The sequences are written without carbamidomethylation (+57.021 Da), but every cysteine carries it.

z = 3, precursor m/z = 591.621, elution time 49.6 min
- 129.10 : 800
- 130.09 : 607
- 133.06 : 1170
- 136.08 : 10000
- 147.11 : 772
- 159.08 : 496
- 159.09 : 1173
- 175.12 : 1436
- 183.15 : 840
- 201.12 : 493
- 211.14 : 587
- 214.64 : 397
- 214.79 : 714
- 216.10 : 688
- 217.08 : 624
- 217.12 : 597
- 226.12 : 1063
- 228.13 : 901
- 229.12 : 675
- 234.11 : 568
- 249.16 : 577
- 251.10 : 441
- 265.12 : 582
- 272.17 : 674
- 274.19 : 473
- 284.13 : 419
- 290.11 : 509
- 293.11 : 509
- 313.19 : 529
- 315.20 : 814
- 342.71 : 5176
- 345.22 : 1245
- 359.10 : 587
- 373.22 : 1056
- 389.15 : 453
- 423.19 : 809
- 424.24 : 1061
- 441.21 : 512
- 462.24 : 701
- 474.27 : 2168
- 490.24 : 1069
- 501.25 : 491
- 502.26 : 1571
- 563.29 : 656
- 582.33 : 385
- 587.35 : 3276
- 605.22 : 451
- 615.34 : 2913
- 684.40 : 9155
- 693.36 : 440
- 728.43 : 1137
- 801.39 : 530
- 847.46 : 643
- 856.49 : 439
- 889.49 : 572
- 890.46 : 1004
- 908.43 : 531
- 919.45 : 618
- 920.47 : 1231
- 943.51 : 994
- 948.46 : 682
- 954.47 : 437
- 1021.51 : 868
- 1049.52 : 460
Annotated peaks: y1 = 175.12; y2 = 272.17; y3 = 373.22; y4 = 502.26; y5 = 615.34; y6 = 728.43; y7 = 856.49; y8 = 943.51; b2 = 229.12; b3 = 389.15; b5 = 605.22; a2 = 201.12
Interpretation: VECSEPQSQILETPR
Posterior probability: 0.99
Modifications: only the fixed ones
Theoretical neutral mass: 1771.8411 Da
Explained intensity: 17%
Bonds covered: 11 of 14
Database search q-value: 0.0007
Protein's organism: Mus musculus
Observed mass: 1771.841 Da
Order not shown by the fragments: V1-E2, S4-E5, P6-Q7

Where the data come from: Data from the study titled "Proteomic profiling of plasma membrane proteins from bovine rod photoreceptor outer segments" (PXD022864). Species in the dataset: Bos taurus and Mus musculus. Recorded for this sample: material: retina serial section; section number: 2. The protease here was trypsin. Spectra were recorded on Q Exactive HF using HCD fragmentation.